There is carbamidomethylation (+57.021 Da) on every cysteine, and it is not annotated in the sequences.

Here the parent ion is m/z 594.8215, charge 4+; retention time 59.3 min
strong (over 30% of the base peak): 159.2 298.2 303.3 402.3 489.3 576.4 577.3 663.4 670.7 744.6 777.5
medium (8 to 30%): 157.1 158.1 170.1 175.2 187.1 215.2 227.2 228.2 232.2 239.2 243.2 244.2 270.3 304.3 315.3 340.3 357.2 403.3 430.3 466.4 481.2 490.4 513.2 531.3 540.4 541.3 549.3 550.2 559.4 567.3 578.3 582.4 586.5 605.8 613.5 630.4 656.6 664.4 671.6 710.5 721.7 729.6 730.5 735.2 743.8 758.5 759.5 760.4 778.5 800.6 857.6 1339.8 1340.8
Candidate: WKDTVKPEILEFLNSSSVAGR 99%
Modified residues: none | Molecular formula: C107H170N28O33 | Theoretical neutral mass: 2375.2485 Da | Mass error: +3.5 ppm | Matched intensity: 66% | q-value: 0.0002
Fragment ions:
y1-H2O: 157.1
b2^2+ or y1-NH3: 158.1
Imm-W: 159.2
y1: 175.2
y2-NH3: 215.2
y2: 232.2
b2-NH3: 298.2
y3: 303.3
b2: 315.3
y4: 402.3
y4 isotope: 403.3
b3: 430.3
y5: 489.3
y5 isotope: 490.4
b4: 531.3
b9^2+: 549.3
y6-NH3: 559.4
y6: 576.4
b10^2+: 605.8
b5: 630.4
y7: 663.4
y7 isotope: 664.4
b11^2+: 670.7
a6: 730.5
b12-H2O^2+ or b20^3+: 735.2
b6: 758.5
y8-H2O: 759.5
y8-NH3: 760.4
y8: 777.5
y8 isotope: 778.5
b13^2+: 800.6
b14^2+: 857.6
b11: 1339.8
b11 isotope: 1340.8

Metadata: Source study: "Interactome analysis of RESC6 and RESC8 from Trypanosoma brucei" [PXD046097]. Sample source (organism): Trypanosoma brucei. Biotin labelling (100 µM, 20 min), mitochondrial isolation, streptavidin bead pulldown, SDS-aided on-bead precipitation and trypsin digestion; nano-LC on a 65 cm CSH C18 column, Orbitrap Fusion Lumos, DDA with HCD and ion trap MS2. The sample: strain: procyclic form 29-13; material: mitochondrial extract; extract: streptavidin pulldown of biotinylated proteins; genotype: RESC6-TurboID, RESC14 RNAi. Proteolysis: trypsin. How were the spectra acquired? On Orbitrap Fusion Lumos, using HCD. Fragment masses are of low resolution, good to about 0.5 m/z.